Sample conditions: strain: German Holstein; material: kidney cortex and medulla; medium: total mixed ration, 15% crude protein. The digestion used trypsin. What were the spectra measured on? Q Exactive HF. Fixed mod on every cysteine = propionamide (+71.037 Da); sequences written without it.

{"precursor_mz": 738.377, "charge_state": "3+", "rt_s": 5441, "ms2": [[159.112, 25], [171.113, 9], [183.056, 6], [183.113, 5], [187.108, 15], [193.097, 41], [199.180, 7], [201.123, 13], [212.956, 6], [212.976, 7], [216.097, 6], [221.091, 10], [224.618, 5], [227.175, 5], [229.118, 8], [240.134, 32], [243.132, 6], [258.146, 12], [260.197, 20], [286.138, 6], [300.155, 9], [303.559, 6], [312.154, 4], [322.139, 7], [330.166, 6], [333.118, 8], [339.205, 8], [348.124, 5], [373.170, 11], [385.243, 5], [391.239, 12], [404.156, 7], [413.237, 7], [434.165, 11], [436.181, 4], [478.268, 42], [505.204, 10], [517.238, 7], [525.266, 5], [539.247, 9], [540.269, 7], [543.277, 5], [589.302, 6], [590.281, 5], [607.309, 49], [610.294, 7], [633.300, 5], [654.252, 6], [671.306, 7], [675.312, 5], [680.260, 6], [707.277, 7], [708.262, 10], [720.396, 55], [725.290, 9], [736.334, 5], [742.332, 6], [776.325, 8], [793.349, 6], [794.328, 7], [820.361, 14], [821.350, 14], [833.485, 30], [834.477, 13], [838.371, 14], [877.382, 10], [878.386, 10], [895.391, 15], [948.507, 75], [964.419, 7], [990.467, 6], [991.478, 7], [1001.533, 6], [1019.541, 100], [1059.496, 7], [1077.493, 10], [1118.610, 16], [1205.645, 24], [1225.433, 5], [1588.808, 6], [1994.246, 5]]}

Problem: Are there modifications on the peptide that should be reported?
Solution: Yes, the peptide has dioxidation on W5.

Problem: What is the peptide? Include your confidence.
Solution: GYTNW[Dioxidation]AIGLSVADLIESMLK
Confidence in the match: high
Not ruled out: none

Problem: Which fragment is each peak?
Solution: 159.112 int. SV-CO, 171.113 int. IG, 183.113 int. LS-H2O, 187.108 int. SV, 193.097 a2, 199.180 int. LI-CO, 201.123 int. LS, 216.097 int. TN, 221.091 b2, 227.175 int. LI, 229.118 int. DL, 240.134 int. GLS-H2O, 243.132 int. IE, 258.146 int. GLS, 260.197 y2, 286.138 int. VAD, 300.155 int. ADL, 312.154 int. IES-H2O, 322.139 b3, 330.166 int. IES, 333.118 int. NW[Dioxidation], 348.124 int. ESM, 373.170 int. SVAD, 391.239 y3, 404.156 int. NW[Dioxidation]A, 413.237 int. ADLI, 434.165 int. TNW[Dioxidation], 436.181 b4, 478.268 y4, 505.204 int. TNW[Dioxidation]A, 517.238 int. NW[Dioxidation]AI, 589.302 y5-H2O, 590.281 y5-NH3, 607.309 y5, 654.252 b5, 707.277 b6-H2O, 708.262 b6-NH3, 720.396 y6, 725.290 b6, 820.361 b7-H2O, 821.350 b7-NH3, 833.485 y7, 838.371 b7, 877.382 b8-H2O, 878.386 b8-H2O 13C, 895.391 b8, 948.507 y8, 990.467 b9-H2O, 991.478 b9-H2O 13C, 1001.533 y9-H2O, 1019.541 y9, 1077.493 b10-H2O, 1118.610 y10, 1205.645 y11, 1588.808 b15-H2O

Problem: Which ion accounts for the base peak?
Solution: The ion observed at m/z 1019.541 is y9. It represents the last 9 residues (ADLIESMLK), charge 1+.

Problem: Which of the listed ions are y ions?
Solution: y2, y3, y4, y5, y6, y7, y8, y9, y10 and y11.